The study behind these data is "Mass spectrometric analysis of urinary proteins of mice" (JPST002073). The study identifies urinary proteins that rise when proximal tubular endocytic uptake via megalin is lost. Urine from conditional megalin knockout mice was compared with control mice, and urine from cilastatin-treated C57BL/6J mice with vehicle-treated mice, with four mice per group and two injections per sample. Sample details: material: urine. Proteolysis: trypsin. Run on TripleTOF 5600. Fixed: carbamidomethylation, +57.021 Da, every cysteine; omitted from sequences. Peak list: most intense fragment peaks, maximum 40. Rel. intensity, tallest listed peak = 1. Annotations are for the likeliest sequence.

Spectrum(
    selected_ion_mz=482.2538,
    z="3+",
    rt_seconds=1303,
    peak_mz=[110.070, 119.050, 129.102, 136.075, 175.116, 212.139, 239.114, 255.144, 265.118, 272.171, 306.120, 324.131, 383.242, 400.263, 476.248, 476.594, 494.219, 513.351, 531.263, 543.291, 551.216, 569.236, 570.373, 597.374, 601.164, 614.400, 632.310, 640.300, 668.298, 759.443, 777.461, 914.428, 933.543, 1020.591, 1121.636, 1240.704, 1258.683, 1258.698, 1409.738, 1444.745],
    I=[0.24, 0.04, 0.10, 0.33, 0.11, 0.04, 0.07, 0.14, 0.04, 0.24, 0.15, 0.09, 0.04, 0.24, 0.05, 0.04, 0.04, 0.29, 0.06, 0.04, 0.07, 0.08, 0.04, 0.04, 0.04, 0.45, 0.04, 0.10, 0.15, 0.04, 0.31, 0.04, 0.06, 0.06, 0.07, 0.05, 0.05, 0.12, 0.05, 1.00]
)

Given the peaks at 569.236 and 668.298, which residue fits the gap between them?
The spacing of 99.062 matches valine (V), whose residue mass is 99.068.

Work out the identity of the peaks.
y1 +R 175.116
y2 +P 272.171
y3 +K 400.263
y4 +I 513.351
y5 +T 614.400
y6 +Y 777.461
y8 +GV 933.543
y9 +S 1020.591
y10 +T 1121.636
y11 +H 1258.683
b3 +GEH 324.131
b6 +TSG 569.236
b7 +V 668.298
y2-NH3 255.144
y3-NH3 383.242
y5-NH3 597.374
y6-H2O 759.443
y11-H2O 1240.704
b3-H2O 306.120
b6-H2O 551.216
a7 640.300
prec-H2O^3 476.248
prec 1444.745
int HT 239.114
int YT 265.118
immonium H 110.070
immonium Y 136.075

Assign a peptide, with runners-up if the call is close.
GEHTSGVYTIKPR (confident)

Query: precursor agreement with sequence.
Expected m/z 482.2563; deviation -5.2 ppm.

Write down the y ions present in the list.
y1, y2, y3, y4, y5, y6, y8, y9, y10 and y11.